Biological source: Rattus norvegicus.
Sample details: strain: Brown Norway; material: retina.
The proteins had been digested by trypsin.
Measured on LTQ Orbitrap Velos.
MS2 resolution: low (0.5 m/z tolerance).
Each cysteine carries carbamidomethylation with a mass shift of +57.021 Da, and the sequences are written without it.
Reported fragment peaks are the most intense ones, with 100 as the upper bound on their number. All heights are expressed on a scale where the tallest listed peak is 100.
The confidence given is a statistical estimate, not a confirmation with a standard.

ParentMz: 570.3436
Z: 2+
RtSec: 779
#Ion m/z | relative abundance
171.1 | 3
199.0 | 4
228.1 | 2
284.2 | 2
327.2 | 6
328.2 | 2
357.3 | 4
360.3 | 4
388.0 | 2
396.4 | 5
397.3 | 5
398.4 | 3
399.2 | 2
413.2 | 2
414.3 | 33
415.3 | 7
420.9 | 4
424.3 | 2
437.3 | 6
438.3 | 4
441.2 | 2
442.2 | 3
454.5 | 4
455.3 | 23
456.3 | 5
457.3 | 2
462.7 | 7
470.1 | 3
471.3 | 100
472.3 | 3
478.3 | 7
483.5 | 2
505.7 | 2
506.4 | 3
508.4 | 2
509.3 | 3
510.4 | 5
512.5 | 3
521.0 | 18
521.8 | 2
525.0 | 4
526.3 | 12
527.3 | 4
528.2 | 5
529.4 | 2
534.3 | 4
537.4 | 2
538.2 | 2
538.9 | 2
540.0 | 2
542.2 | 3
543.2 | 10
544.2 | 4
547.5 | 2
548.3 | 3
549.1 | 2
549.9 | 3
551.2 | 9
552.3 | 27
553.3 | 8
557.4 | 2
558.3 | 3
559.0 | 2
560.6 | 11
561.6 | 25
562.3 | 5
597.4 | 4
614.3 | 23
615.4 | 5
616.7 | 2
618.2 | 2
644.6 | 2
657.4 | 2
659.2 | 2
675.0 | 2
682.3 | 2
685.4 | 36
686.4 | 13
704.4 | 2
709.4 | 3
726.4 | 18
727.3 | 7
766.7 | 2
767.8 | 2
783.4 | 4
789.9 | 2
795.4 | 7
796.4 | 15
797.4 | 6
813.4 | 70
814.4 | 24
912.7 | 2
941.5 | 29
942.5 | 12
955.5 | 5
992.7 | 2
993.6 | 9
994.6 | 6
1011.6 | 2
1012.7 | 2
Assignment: VVKQAAEGPLK
How sure: high, 99%
Modifications: none
Formula: C51H90N14O15
Share of listed intensity explained: 72%
Cleavages seen: 9 of 10
Order not fixed by the main ion series: P9-L10
Marked peaks:
- y3, 357.3
- y4, 414.3
- y5, 543.2
- y6, 614.3
- y7, 685.4
- y8, 813.4
- y9, 941.5
- y9 2+, 471.3
- y10 2+, 521.0
- b2, 199.0
- b3, 327.2
- b4, 455.3
- b5, 526.3
- b6, 597.4
- b7, 726.4
- b8, 783.4
- b10, 993.6
- y8-H2O, 795.4
- y8-NH3, 796.4
- b4-H2O, 437.3
- b5-H2O, 508.4
- b5-NH3, 509.3
- b7-NH3, 709.4
- a2, 171.1
- parent-H2O 2+, 561.6
- y4 13C, 415.3
- b4 13C, 456.3
- b5 13C, 527.3
- y5 13C, 544.2
- y6 13C, 615.4
- y7 13C, 686.4
- b7 13C, 727.3
- y8-NH3 13C, 797.4
- y8 13C, 814.4
- y9 13C, 942.5
- b10 13C, 994.6